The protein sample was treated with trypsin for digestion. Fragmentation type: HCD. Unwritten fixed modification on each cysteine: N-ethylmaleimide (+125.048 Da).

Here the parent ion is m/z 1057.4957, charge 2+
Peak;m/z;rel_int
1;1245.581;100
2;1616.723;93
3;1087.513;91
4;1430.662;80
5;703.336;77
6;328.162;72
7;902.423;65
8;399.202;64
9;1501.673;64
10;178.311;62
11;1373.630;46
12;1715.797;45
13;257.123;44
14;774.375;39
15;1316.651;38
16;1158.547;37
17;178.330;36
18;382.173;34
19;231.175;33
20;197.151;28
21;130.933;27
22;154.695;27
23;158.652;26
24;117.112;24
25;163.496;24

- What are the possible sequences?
    NAAAAVDAGGASAGQGAAGGQGADAK - 99%

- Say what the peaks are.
  - b3, 257.123
- b4, 328.162
- b5-NH3, 382.173
- b5, 399.202
- y8, 703.336
- y9, 774.375
- y11, 902.423
- y13, 1087.513
- y14, 1158.547
- y15, 1245.581
- y17, 1373.630
- y18, 1430.662
- y20, 1616.723
- y21, 1715.797

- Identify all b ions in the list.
  b3, b4 and b5.

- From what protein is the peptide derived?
  Putative microtubule-associated protein (FGENESH: predicted gene_9.470, A0A0K3CJZ6, Rhodotorula toruloides), residues 56 to 81.

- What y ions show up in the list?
  y8, y9, y11, y13, y14, y15, y17, y18, y20 and y21.

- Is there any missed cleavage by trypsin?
  The peptide contains none.